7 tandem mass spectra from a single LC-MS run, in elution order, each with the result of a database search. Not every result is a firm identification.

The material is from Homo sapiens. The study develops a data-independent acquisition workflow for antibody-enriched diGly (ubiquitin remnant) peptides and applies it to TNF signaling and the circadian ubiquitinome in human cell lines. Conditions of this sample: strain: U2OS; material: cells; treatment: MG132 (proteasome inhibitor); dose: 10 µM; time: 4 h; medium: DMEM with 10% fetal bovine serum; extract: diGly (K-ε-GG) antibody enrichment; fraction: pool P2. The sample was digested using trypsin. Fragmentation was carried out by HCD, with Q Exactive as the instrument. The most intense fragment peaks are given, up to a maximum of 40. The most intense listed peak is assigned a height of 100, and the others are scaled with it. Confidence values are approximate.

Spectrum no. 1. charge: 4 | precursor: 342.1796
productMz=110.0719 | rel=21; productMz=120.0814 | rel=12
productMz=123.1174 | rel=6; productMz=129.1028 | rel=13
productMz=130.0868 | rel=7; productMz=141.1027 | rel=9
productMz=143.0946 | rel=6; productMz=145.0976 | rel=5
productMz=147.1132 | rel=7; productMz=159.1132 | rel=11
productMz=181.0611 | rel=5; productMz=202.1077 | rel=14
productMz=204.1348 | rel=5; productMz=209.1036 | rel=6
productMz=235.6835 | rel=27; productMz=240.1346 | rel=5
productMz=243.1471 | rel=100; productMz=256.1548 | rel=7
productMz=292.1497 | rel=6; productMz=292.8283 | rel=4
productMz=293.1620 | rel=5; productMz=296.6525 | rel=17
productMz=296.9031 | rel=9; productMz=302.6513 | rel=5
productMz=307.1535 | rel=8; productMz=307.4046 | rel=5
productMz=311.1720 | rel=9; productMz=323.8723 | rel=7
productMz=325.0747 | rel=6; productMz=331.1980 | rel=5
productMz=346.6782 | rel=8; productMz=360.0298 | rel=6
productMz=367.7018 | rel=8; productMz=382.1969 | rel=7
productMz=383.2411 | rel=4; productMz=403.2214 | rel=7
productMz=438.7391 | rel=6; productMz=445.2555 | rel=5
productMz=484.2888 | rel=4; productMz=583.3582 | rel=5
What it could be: {"N(+0.98)IC(+57.02)VLAHVDHGK with an M+2 precursor": 0.25, "NIC(+57.02)VLAHVDHGK with an M+3 precursor": 0.25}
A deamidated peptide is hard to tell from a heavier isotope of the unmodified one.
What each peak is, taking the likeliest candidate:
m/z 147.11: y1
m/z 204.13: y2
m/z 346.68: y6(2+)
m/z 382.20: y7(2+)
m/z 438.74: y8(2+)
m/z 292.83: y8(3+)
m/z 129.10: y1-H2O
m/z 130.09: y1-NH3
m/z 110.07: imm. H
m/z 293.16: y8(3+) M+1

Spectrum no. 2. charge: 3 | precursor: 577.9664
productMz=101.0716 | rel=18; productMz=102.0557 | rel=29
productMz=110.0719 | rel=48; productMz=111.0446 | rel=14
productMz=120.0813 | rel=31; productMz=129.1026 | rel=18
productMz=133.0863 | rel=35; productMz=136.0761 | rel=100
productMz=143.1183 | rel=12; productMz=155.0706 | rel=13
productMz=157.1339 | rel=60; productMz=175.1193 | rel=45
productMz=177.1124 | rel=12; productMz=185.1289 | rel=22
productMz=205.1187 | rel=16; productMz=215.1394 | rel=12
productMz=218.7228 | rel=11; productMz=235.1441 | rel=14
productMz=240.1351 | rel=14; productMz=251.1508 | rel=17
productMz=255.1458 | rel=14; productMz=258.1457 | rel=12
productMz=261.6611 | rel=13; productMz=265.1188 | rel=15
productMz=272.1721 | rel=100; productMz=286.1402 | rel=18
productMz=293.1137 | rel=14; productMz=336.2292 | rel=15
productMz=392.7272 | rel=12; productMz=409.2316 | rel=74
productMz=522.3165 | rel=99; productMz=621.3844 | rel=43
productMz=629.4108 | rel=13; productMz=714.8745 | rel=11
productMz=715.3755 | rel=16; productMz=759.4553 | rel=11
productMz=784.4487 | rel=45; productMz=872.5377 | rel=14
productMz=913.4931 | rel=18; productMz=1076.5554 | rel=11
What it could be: {"N(+0.98)GLQK(+114.04)YEYVLHPR": 0.90}
PTMs: deamidation on N1 and a diglycine remnant of ubiquitin on K5; Bond coverage: 9 of 12; From protein: Lysocardiolipin acyltransferase 1 (LCLAT1, Q6UWP7); Species: Homo sapiens
What each peak is:
m/z 175.12: y1
m/z 272.17: y2
m/z 409.23: y3
m/z 205.12: y3(2+)
m/z 522.32: y4
m/z 261.66: y4(2+)
m/z 621.38: y5
m/z 784.45: y6
m/z 392.73: y6(2+)
m/z 913.49: y7
m/z 1076.56: y8
m/z 286.14: b3
m/z 255.15: y2-NH3
m/z 714.87: y10-H2O(2+)
m/z 258.15: a3
m/z 251.15: int. LH
m/z 265.12: int. YE-CO
m/z 293.11: int. YE
m/z 101.07: imm. Q
m/z 102.06: imm. E
m/z 110.07: imm. H
m/z 136.08: imm. Y
m/z 715.38: y10-H2O(2+) M+1

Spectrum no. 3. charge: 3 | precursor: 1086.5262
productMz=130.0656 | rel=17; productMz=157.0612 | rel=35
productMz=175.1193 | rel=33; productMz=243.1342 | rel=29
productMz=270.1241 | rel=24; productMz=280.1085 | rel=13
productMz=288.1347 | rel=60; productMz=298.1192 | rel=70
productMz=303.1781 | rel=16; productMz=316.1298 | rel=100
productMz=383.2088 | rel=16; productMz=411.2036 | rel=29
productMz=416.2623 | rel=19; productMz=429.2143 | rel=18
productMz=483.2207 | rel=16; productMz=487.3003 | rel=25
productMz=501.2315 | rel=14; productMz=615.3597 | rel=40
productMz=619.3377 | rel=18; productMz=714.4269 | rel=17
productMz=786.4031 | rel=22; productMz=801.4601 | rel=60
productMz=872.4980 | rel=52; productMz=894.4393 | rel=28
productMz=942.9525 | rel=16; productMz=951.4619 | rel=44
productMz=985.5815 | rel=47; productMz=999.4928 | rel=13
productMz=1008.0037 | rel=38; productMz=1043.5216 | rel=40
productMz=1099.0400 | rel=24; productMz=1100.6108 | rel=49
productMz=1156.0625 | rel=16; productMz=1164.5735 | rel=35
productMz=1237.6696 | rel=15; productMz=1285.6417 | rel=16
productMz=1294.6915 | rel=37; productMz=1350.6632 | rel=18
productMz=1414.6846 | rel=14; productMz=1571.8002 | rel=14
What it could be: {"EWIEEK(+114.04)NQALNTDNYGHDLASVQALQR with an M+1 precursor": 0.99}
PTMs: a diglycine remnant of ubiquitin on K6; Bond coverage: 21 of 26; From protein: Spectrin alpha chain, non-erythrocytic 1 (SPTAN1, Q13813); Species: Homo sapiens
What each peak is:
m/z 175.12: y1
m/z 303.18: y2
m/z 416.26: y3
m/z 487.30: y4
m/z 615.36: y5
m/z 714.43: y6
m/z 801.46: y7
m/z 872.50: y8
m/z 985.58: y9
m/z 1100.61: y10
m/z 1237.67: y11
m/z 619.34: y11(2+)
m/z 1294.69: y12
m/z 1571.80: y14
m/z 786.40: y14(2+)
m/z 894.44: y16(2+)
m/z 951.46: y17(2+)
m/z 1008.00: y18(2+)
m/z 1043.52: y19(2+)
m/z 1164.57: y21(2+)
m/z 1285.64: y22(2+)
m/z 1414.68: y24(2+)
m/z 316.13: b2
m/z 429.21: b3
m/z 942.95: y17-NH3(2+)
m/z 999.49: y18-NH3(2+)
m/z 1099.04: y20-NH3(2+)
m/z 1156.06: y21-NH3(2+)
m/z 298.12: b2-H2O
m/z 411.20: b3-H2O
m/z 288.13: a2
m/z 243.13: int. IE
m/z 483.22: int. EEK(+114.04)-H2O
m/z 501.23: int. EEK(+114.04)

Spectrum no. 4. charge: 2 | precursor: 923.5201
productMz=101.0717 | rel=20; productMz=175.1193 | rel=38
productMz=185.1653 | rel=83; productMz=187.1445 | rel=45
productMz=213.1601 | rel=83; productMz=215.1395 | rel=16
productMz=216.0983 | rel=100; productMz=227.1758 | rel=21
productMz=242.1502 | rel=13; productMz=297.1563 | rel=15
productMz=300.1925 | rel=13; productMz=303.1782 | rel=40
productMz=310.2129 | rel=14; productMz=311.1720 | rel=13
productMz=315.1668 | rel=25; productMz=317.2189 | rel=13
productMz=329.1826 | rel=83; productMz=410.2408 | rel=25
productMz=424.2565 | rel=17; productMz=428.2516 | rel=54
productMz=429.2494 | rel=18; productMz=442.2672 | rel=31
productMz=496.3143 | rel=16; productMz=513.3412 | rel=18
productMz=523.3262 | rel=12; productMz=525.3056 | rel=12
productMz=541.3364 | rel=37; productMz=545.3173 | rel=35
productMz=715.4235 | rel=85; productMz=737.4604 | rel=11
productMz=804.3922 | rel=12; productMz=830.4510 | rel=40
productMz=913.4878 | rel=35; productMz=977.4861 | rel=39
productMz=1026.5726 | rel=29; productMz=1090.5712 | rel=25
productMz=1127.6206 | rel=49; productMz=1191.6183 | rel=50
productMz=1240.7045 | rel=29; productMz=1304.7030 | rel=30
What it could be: {"IVSQLLTLM(+15.99)DGLK(+114.04)QR with an M+1 precursor": 0.99}
PTMs: oxidation on M9 and a diglycine remnant of ubiquitin on K13; Bond coverage: 12 of 14; From protein: Transitional endoplasmic reticulum ATPase (VCP, P55072); Species: Homo sapiens
What each peak is:
m/z 175.12: y1
m/z 303.18: y2
m/z 545.32: y3
m/z 715.42: y5
m/z 830.45: y6
m/z 977.49: y7
m/z 1090.57: y8
m/z 1191.62: y9
m/z 1304.70: y10
m/z 213.16: b2
m/z 300.19: b3
m/z 428.25: b4
m/z 541.34: b5
m/z 913.49: y7-CH4SO
m/z 1026.57: y8-CH4SO
m/z 1127.62: y9-CH4SO
m/z 1240.70: y10-CH4SO
m/z 410.24: b4-H2O
m/z 523.33: b5-H2O
m/z 737.46: b7-H2O
m/z 185.17: a2
m/z 513.34: a5
m/z 187.14: int. LT-CO
m/z 215.14: int. LT
m/z 216.10: int. SQ
m/z 227.18: int. LL
m/z 242.15: int. QL
m/z 297.16: int. VSQ-H2O
m/z 311.17: int. SQL-H2O
m/z 315.17: int. VSQ
m/z 329.18: int. SQL
m/z 442.27: int. SQLL
m/z 101.07: imm. Q

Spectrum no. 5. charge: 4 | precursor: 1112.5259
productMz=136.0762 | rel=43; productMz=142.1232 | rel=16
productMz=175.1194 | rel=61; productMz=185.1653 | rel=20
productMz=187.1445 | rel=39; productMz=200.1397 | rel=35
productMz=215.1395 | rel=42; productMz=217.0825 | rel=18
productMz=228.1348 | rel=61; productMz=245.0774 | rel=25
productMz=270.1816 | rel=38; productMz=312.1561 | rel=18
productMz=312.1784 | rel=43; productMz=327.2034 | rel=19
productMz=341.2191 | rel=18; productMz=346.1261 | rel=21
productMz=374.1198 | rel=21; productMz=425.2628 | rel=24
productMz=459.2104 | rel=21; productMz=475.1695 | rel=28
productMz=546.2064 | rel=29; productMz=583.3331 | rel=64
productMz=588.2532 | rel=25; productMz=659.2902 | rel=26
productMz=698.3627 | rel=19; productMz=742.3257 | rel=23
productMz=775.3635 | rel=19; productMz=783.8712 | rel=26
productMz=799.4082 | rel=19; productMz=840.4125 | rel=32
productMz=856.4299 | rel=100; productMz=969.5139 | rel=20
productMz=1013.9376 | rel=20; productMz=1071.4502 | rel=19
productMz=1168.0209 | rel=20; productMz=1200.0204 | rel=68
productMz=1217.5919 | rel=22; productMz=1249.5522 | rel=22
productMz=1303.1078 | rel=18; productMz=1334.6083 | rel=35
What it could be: {"ITDEEATK(+114.04)SSYLNIVGLVGSIDNDFC(+57.02)GTDM(+15.99)TIGTDSALHR with an M+1 precursor": 0.99}
PTMs: a diglycine remnant of ubiquitin on K8, carbamidomethylation on C26 and oxidation on M30; Bond coverage: 20 of 39; From protein: ATP-dependent 6-phosphofructokinase, muscle type (PFKM, P08237); Species: Homo sapiens
What each peak is:
m/z 175.12: y1
m/z 312.18: y2
m/z 425.26: y3
m/z 583.33: y5
m/z 698.36: y6
m/z 799.41: y7
m/z 856.43: y8
m/z 969.51: y9
m/z 1217.59: y11
m/z 1013.94: y18(2+)
m/z 1071.45: y19(2+)
m/z 1200.02: y22(2+)
m/z 1249.55: y23(2+)
m/z 1334.61: y25(2+)
m/z 215.14: b2
m/z 459.21: b4
m/z 588.25: b5
m/z 659.29: b6
m/z 783.87: b13(2+)
m/z 840.41: b14(2+)
m/z 1168.02: y22-CH4SO(2+)
m/z 312.16: b3-H2O
m/z 742.33: b7-H2O
m/z 775.36: b13-NH3(2+)
m/z 187.14: a2
m/z 200.14: int. LN-CO
m/z 217.08: int. TD
m/z 228.13: int. LN
m/z 245.08: int. DE
m/z 270.18: int. IVG
m/z 327.20: int. NIV
m/z 341.22: int. LNI
m/z 346.13: int. TDE
m/z 374.12: int. DEE
m/z 475.17: int. TDEE
m/z 136.08: imm. Y

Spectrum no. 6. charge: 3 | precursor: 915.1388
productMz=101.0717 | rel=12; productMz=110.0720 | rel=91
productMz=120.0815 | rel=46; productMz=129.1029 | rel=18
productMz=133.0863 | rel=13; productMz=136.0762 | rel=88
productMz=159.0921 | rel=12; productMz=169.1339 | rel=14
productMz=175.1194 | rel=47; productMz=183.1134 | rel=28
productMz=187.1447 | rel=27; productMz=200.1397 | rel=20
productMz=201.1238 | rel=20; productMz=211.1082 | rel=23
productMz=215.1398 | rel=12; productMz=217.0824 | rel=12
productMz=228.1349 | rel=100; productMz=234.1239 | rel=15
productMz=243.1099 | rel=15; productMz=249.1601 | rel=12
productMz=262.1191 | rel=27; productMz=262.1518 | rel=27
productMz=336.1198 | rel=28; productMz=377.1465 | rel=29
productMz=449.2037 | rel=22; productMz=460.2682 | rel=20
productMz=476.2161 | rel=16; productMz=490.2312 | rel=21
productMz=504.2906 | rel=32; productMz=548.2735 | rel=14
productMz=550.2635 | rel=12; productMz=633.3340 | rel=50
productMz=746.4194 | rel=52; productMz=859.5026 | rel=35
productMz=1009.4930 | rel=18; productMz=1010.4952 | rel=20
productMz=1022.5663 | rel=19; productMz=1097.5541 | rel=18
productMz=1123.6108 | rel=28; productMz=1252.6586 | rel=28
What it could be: {"INFDVN(+0.98)GYIVGANIETYLLEK(+114.04)SR": 0.75, "INFDVNGYIVGAN(+0.98)IETYLLEK(+114.04)SR": 0.15}
From protein: Myosin-9 (MYH9, P35579); Species: Homo sapiens
What each peak is, taking the likeliest candidate:
m/z 175.12: y1
m/z 262.15: y2
m/z 504.29: y3
m/z 633.33: y4
m/z 746.42: y5
m/z 859.50: y6
m/z 1022.57: y7
m/z 1123.61: y8
m/z 1252.66: y9
m/z 228.13: b2
m/z 490.23: b4
m/z 211.11: b2-NH3
m/z 200.14: a2
m/z 234.12: int. NF-CO
m/z 243.11: int. GAN
m/z 262.12: int. NF
m/z 336.12: int. N(+0.98)GY
m/z 377.15: int. NFD
m/z 449.20: int. N(+0.98)GYI
m/z 476.22: int. NFDV
m/z 120.08: imm. F
m/z 136.08: imm. Y

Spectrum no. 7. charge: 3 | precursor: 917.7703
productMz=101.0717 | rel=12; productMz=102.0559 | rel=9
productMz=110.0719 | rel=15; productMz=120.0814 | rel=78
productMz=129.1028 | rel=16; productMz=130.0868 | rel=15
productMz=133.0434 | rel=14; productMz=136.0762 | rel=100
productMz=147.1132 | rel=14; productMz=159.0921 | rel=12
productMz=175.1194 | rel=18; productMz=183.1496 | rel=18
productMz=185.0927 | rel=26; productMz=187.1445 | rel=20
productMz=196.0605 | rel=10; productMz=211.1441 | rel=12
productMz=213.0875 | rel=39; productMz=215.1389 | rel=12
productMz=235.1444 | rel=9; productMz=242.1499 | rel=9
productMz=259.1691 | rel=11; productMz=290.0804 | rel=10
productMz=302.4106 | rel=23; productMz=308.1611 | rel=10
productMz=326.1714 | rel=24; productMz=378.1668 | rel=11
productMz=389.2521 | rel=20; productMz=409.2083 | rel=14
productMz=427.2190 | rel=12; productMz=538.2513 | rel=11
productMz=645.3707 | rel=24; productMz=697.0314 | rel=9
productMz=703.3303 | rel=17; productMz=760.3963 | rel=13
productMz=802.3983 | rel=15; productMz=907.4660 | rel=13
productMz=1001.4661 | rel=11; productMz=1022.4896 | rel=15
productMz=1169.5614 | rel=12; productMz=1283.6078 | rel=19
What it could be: {"DPITEFVEC(+57.02)LYVNFDFDGAQK(+114.04)K with an M+2 precursor": 0.99}
PTMs: carbamidomethylation on C9 and a diglycine remnant of ubiquitin on K21; Bond coverage: 13 of 21; From protein: Eukaryotic translation initiation factor 3 subunit E (EIF3E, P60228); Species: Homo sapiens
What each peak is:
m/z 147.11: y1
m/z 389.25: y2
m/z 645.37: y5
m/z 760.40: y6
m/z 907.47: y7
m/z 1022.49: y8
m/z 1169.56: y9
m/z 1283.61: y10
m/z 213.09: b2
m/z 326.17: b3
m/z 427.22: b4
m/z 703.33: b6
m/z 802.40: b7
m/z 129.10: y1-H2O
m/z 130.09: y1-NH3
m/z 308.16: b3-H2O
m/z 409.21: b4-H2O
m/z 538.25: b5-H2O
m/z 185.09: a2
m/z 183.15: int. PI-CO
m/z 187.14: int. IT-CO
m/z 211.14: int. PI
m/z 215.14: int. IT
m/z 290.08: int. EC(+57.02)
m/z 378.17: int. TEF
m/z 101.07: imm. Q
m/z 102.06: imm. E
m/z 120.08: imm. F
m/z 133.04: imm. C(cam)
m/z 136.08: imm. Y